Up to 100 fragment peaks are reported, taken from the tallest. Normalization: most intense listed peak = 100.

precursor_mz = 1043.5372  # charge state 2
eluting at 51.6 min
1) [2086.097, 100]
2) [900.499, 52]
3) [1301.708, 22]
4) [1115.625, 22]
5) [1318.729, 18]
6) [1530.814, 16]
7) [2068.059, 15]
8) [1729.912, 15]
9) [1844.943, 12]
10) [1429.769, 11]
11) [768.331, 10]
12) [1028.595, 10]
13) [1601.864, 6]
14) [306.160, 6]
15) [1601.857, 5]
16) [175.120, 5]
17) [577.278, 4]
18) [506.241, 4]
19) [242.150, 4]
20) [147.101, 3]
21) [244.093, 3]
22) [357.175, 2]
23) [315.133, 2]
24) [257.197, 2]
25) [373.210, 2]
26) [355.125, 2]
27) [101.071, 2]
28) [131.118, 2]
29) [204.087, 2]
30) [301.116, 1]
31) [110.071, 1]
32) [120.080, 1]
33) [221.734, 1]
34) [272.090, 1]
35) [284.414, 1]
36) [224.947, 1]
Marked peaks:
  175.120 y1
  306.160 y2
  506.241 y4
  577.278 y5
  900.499 y8
  1028.595 y9
  1115.625 y10
  1301.708 y11
  1429.769 y12
  1530.814 y13
  1601.857 y14
  1729.912 y16
  1844.943 y17
  242.150 b2
  357.175 b3
  244.093 int(QD)
  301.116 int(QDG)
  315.133 int(DGAA)
  101.071 imm Q
Top hit: LQDGAATQWSKPLLAAEMR (confidence 99%)
Mods: none; Precursor mass error: -3.8 ppm; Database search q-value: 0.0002; Protein match: Guanylate cyclase (EOD39_8564, A0A662YZ26); Protein positions: 2014-2032

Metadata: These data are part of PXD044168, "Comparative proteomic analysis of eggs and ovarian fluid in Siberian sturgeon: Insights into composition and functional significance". This sample is of Acipenser baerii origin. Proteins were digested with trypsin. Acquisition instrument: Orbitrap Exploris 480.